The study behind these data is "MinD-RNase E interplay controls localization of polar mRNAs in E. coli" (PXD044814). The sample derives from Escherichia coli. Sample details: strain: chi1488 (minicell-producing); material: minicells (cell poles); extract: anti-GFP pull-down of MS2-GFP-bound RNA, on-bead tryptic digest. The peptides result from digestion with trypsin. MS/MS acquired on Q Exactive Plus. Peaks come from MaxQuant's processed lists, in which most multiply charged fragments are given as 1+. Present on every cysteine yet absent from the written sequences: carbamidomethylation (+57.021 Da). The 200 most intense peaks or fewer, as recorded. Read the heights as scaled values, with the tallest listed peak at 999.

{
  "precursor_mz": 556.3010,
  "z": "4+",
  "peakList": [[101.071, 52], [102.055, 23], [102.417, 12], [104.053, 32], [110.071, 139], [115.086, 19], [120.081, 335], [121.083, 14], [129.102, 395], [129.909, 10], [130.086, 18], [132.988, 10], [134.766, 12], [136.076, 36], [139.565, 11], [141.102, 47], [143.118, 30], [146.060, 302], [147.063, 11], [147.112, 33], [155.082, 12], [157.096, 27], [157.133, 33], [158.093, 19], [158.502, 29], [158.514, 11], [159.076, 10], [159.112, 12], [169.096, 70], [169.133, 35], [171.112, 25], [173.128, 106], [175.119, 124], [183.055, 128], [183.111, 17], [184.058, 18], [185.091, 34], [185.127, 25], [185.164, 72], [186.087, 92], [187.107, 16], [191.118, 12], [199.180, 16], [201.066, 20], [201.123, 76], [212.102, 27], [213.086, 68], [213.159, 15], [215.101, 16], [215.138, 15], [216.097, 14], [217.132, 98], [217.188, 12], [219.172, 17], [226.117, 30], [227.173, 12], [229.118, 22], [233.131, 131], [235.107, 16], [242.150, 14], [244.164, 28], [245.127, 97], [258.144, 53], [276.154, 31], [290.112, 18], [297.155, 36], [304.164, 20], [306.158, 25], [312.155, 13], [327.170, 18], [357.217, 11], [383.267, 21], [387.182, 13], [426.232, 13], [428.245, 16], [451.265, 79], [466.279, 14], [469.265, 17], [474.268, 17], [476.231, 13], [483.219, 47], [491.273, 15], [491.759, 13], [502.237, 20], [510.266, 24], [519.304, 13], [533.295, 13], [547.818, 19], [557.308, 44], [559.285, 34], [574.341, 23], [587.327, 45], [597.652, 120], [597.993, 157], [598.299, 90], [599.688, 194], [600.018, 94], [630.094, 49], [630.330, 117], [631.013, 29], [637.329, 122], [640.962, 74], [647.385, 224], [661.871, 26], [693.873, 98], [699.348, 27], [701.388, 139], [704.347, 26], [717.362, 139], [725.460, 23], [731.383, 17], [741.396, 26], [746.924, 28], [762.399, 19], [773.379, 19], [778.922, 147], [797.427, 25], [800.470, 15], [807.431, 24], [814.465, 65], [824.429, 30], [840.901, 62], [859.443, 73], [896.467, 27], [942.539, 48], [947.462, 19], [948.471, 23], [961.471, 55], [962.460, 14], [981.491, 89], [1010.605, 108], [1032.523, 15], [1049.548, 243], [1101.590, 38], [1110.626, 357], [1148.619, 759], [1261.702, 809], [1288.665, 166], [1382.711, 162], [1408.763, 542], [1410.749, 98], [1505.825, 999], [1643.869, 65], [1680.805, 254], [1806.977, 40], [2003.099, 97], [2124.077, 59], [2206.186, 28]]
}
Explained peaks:
1505.83  y12
1261.70  y10
1148.62  y9
1408.76  y11
120.08  Imm-F
1049.55  y8
647.39  y5
717.36  b7
175.12  y1
637.33  y16^3
630.33  b6
217.13  internal PF-CO
245.13  internal PF
451.27  y3
201.12  internal ID-CO
185.16  internal IV-CO
213.09  internal DP
961.47  b9
587.33  b11^2
136.08  Imm-Y
185.09  internal SP
559.29  b5
104.05  Imm-M
699.35  b7-H2O
157.10  internal SP-CO
741.40  parent^3
229.12  internal ID
762.40  y6
158.09  y1-NH3
183.11  b2-NH3
428.25  b4
213.16  internal IV
1032.52  y8-NH3
121.08  Imm-F+i
312.16  internal DPV
159.08  internal AS
Best hit: AKIDMASPFIVMRDPVLYR
Confidence: 98%
Molecular formula: C101H164N26O26S2; Monoisotopic mass: 2221.1752 Da; Intensity explained: 47%; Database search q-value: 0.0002; Taxon: Escherichia coli; Observed mass: 2221.175 Da